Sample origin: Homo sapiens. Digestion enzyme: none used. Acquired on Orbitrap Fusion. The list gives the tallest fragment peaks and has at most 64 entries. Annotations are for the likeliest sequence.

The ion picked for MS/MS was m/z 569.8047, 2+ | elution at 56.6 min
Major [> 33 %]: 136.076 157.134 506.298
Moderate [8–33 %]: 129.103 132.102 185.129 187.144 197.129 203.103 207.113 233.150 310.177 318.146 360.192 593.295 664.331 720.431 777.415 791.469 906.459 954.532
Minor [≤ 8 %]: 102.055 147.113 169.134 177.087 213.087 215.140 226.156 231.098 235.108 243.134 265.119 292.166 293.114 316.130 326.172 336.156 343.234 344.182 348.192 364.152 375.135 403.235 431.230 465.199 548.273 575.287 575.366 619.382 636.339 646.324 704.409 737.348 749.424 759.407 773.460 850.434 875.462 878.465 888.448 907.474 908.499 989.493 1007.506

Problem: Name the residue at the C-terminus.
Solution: L/I, leucine or isoleucine.

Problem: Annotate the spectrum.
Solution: immonium E = 102.055, y1 = 132.102, immonium Y = 136.076, y2-H2O = 215.140, y2 = 233.150, y3-H2O = 344.182, internal YEA = 364.152, internal TYEA = 465.199, b5-H2O = 575.287, b5 = 593.295, a6 = 636.339, b6-H2O = 646.324, b6 = 664.331, a7 = 749.424, b7-H2O = 759.407, b7 = 777.415, a8 = 878.465, b8-H2O = 888.448, b8 = 906.459, b9-H2O = 989.493, b9 = 1007.506

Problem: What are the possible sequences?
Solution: KTYEAALETI (confidence 99%)
Further peaks fit a co-eluting peptide: AIYATIPVYK/2 at m/z 569.83, with y1 = 147.113, b2 = 185.129, y2 = 310.177, b3 = 348.192, y4 = 506.298, y5 = 619.382, y6 = 720.431, y7 = 791.469, y8 = 954.532